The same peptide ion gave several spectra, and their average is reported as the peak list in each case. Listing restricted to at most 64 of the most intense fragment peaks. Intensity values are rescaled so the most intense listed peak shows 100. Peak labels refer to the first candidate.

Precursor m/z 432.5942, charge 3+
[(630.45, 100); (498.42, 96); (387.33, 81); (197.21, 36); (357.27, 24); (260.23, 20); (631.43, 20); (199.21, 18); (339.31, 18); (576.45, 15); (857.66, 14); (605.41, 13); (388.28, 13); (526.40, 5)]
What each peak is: 387.33 = y3, 630.45 = y5, 197.21 = b2-H2O, 388.28 = y3+i, 631.43 = y5+i
ID: VDKPLLDQIVR
Assignment confidence: toss-up

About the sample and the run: Taxon: Zea mays. Fragmentation method: HCD. MS2 resolution: low (0.5 m/z tolerance).